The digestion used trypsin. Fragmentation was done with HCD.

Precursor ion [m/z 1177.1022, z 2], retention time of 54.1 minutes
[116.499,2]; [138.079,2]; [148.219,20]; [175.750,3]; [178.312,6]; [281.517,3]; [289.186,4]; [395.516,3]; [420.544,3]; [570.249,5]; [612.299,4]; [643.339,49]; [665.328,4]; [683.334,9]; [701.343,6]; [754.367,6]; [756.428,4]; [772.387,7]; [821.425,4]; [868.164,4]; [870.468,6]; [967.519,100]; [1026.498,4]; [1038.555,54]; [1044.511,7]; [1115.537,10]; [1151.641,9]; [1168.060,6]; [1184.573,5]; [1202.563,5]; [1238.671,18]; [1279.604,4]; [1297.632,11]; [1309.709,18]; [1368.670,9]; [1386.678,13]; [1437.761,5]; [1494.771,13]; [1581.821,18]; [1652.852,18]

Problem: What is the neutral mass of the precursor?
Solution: 2352.190 Da; that is (m/z − 1.00728) times 2.

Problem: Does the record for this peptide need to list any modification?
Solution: None.

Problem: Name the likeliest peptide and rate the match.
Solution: {"AAEATGSLASGQASIAPGGLPQEAAK": 0.99}

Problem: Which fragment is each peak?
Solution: 289.186: y3+, 643.339: y6+, 756.428: y7+, 870.468: y9+, 967.519: y10+, 1038.555: y11+, 1151.641: y12+, 1238.671: y13+, 1309.709: y14+, 1437.761: y15+, 1494.771: y16+, 1581.821: y17+, 1652.852: y18+, 701.343: b8+, 772.387: b9+, 1115.537: b13+, 1202.563: b14+, 1386.678: b16+, 570.249: b7-H2O+, 683.334: b8-H2O+, 754.367: b9-H2O+, 1026.498: b12-H2O+, 1297.632: b15-H2O+, 1368.670: b16-H2O+